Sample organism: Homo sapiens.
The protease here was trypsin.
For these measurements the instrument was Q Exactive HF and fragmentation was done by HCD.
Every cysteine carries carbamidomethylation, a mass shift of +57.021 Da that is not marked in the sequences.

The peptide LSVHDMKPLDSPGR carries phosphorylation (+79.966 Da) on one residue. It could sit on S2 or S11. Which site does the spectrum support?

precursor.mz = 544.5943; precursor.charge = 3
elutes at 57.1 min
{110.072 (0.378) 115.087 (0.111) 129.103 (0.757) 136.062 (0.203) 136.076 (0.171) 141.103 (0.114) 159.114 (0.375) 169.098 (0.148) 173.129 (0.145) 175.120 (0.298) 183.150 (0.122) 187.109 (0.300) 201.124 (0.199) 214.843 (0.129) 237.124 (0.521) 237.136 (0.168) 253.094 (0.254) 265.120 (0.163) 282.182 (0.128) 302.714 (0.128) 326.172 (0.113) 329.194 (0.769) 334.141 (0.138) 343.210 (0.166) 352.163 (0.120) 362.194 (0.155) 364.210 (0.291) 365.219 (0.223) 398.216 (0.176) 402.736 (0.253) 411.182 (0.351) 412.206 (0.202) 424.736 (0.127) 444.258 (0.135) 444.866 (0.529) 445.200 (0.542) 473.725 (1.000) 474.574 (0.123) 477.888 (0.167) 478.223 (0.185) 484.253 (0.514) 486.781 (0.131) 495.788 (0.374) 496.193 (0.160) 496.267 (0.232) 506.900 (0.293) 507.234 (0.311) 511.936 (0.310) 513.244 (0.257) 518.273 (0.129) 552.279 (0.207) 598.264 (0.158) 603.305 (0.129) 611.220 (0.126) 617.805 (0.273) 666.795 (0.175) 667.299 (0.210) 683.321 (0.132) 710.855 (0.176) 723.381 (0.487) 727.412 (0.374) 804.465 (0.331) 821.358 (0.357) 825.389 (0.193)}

With the modification on S11 there is a fit to y7²⁺ at 411.182, b5 at 552.279 and y7 at 821.358; with it on S2 there is not. The modification resides on S11; written in full, LSVHDMKPLDS(ph)PGR.

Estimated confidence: 99%
Fragment annotation:
ion	m/z
imm. H	110.072
a2	173.129
y1	175.120
b2	201.124
b3-H2O	282.182
int PLD	326.172
y3	329.194
int VHD	352.163
y7-H3PO4²⁺	362.194
y4-H3PO4	398.216
y7²⁺	411.182
y11³⁺	444.866
y11³⁺+i	445.200
y12³⁺	477.888
y12³⁺+i	478.223
y4	496.193
y13³⁺	506.900
y13³⁺+i	507.234
parent-H3PO4³⁺	511.936
y5-H3PO4	513.244
b5	552.279
y10²⁺	598.264
b11-H3PO4²⁺	603.305
y5	611.220
y11-H3PO4²⁺	617.805
y11²⁺	666.795
y11²⁺+i	667.299
b6	683.321
y13-H3PO4²⁺	710.855
y7-H3PO4	723.381
y7	821.358